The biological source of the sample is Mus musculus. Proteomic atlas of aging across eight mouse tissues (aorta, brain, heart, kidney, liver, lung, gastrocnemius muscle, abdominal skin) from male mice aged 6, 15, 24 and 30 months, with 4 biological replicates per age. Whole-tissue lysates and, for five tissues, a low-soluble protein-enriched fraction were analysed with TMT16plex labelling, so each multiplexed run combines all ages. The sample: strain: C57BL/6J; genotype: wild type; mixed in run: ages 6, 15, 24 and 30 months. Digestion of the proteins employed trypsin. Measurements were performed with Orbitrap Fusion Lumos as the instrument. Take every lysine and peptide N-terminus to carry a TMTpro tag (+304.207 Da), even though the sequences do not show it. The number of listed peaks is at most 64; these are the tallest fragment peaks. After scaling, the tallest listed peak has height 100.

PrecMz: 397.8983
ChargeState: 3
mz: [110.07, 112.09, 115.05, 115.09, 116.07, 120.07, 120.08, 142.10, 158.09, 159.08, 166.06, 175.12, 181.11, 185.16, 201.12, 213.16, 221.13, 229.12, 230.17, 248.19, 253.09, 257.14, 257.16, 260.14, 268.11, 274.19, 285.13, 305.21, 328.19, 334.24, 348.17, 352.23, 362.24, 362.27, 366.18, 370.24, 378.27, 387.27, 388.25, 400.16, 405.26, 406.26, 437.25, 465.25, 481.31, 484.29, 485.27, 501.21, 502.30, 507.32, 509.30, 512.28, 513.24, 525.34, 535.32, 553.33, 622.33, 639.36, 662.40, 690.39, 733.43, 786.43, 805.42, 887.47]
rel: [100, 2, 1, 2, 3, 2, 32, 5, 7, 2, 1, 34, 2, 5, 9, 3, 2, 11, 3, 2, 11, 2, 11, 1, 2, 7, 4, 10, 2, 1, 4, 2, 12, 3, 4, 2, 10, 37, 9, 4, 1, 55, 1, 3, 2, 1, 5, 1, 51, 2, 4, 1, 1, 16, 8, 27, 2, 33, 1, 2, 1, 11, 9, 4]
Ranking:
#1 TFHDLVR | 99%
PTMs: only the fixed ones | Molecular formula: C48[13C]7H87N13[15N]2O14 | Calculated mass: 1190.6732 Da | Intensity explained: 87% | Bond coverage: 6 of 6 | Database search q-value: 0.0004 | Protein's organism: Mus musculus
Peak assignments:
m/z 110.07: imm. H
m/z 112.09: imm. R-NH3
m/z 120.08: imm. F
m/z 158.09: y1-NH3
m/z 175.12: y1
m/z 185.16: LV-CO internal
m/z 201.12: DL-CO internal
m/z 213.16: LV internal
m/z 229.12: DL internal
m/z 253.09: HD internal
m/z 257.14: FH-CO internal
m/z 257.16: y2-NH3
m/z 274.19: y2
m/z 285.13: FH internal
m/z 305.21: tag ion
m/z 328.19: DLV internal
m/z 366.18: HDL internal
m/z 370.24: y3-NH3
m/z 378.27: a1
m/z 387.27: y3
m/z 400.16: FHD internal
m/z 406.26: b1
m/z 465.25: HDLV internal
m/z 484.29: y4-H2O
m/z 485.27: y4-NH3
m/z 502.30: y4
m/z 513.24: FHDL internal
m/z 525.34: a2
m/z 535.32: b2-H2O
m/z 553.33: b2
m/z 622.33: y5-NH3
m/z 639.36: y5
m/z 662.40: a3
m/z 690.39: b3
m/z 786.43: y6
m/z 805.42: b4